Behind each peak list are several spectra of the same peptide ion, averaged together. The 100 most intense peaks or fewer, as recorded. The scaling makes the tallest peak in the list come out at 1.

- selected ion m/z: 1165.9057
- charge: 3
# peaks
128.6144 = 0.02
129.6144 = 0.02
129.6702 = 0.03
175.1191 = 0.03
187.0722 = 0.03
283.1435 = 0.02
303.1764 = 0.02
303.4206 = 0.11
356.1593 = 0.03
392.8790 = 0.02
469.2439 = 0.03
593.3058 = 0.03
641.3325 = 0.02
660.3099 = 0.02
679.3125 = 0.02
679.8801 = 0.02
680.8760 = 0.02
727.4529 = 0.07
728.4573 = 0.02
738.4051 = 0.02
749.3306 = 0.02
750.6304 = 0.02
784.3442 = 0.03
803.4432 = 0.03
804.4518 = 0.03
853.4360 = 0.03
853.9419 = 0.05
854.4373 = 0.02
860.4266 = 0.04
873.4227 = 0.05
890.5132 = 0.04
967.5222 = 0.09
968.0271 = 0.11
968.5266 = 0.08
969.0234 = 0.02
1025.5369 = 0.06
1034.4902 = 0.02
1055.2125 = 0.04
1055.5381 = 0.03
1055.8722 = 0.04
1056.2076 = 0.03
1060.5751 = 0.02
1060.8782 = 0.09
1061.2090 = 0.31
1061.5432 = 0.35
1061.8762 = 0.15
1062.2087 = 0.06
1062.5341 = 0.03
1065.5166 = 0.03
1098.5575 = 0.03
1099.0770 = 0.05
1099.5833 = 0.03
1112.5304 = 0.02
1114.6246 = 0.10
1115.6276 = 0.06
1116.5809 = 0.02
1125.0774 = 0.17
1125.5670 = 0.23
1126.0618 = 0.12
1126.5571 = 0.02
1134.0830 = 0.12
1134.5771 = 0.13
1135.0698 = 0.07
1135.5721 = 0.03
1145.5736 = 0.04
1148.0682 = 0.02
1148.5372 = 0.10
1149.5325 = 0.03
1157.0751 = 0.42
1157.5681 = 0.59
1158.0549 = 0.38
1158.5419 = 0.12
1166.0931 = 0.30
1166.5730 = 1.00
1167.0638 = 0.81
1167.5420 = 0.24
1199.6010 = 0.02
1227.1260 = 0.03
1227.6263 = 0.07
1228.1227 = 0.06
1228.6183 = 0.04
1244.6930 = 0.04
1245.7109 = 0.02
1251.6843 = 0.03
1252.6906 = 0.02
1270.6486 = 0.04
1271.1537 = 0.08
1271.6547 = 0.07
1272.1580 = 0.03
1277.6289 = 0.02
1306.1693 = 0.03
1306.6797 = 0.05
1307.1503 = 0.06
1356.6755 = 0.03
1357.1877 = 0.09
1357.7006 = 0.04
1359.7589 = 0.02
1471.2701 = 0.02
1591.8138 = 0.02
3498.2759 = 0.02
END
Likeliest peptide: DAEPGSNLTASGEAFDPTQLTAAHPTLPIPSYAR
Chance of being right: 0.90
Mods: none
Chemical formula: C153H235N41O53
Monoisotopic mass: 3494.6954 Da
Peak annotations: 175.1191 [y1], 187.0722 [b2], 356.1593 [int PGSN], 469.2439 [int PGSNL], 593.3058 [y5], 784.3442 [b8], 803.4432 [y7], 804.4518 [y7+i], 967.5222 [y18²⁺], 968.0271 [y18²⁺+i], 968.5266 [y18²⁺+2i], 969.0234 [y18²⁺+3i], 1060.8782 [y31³⁺], 1061.2090 [y31³⁺+i], 1061.5432 [y31³⁺+2i], 1061.8762 [y31³⁺+3i], 1098.5575 [y20²⁺], 1099.0770 [y20²⁺+i], 1099.5833 [y20²⁺+2i], 1114.6246 [y10], 1115.6276 [y10+i], 1125.0774 [y21-H2O²⁺], 1125.5670 [y21-H2O²⁺+i], 1126.0618 [y21-H2O²⁺+2i], 1126.5571 [y21-H2O²⁺+3i], 1134.0830 [y21²⁺], 1134.5771 [y21²⁺+i], 1135.0698 [y21²⁺+2i], 1135.5721 [y21²⁺+3i], 1227.1260 [y23²⁺], 1227.6263 [y23²⁺+i], 1228.1227 [y23²⁺+2i], 1228.6183 [y23²⁺+3i], 1251.6843 [y11], 1252.6906 [y11+i], 1270.6486 [y24²⁺], 1271.1537 [y24²⁺+i], 1271.6547 [y24²⁺+2i], 1272.1580 [y24²⁺+3i], 1306.1693 [y25²⁺], 1306.6797 [y25²⁺+i], 1356.6755 [y26²⁺], 1357.1877 [y26²⁺+i], 1357.7006 [y26²⁺+2i]

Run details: Sample: Escherichia coli. Fragmented using HCD.